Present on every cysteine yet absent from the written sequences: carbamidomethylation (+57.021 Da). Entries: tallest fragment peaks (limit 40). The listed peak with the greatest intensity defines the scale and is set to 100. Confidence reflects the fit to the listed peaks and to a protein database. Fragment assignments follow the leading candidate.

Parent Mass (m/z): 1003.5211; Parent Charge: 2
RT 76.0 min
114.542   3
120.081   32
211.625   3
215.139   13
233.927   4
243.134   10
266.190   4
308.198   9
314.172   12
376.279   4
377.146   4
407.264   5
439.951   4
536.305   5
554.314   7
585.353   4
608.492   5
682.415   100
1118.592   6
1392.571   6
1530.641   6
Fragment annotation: y5 (585.353), y6 +P (682.415), b2 +EL (243.134), b3 +A (314.172), a2 (215.139), int. PPL (308.198), int. FGGD (377.146), int. VPPL (407.264), int. PPLVE (536.305), imm. F (120.081)
Top candidate: ELAFFGGDLSGMVPPLVEK (uncertain)
Observed mass: 2005.028 Da

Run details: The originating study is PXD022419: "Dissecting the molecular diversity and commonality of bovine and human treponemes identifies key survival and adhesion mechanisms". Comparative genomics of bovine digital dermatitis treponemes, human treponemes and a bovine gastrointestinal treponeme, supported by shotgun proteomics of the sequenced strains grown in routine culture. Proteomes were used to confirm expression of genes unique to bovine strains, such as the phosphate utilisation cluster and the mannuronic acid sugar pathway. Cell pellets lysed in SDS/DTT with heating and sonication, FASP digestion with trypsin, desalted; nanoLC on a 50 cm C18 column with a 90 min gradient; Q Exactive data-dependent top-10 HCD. The sample: organism: Treponema pedis; material: cell pellet. Protease: trypsin. MS/MS acquired on Q Exactive.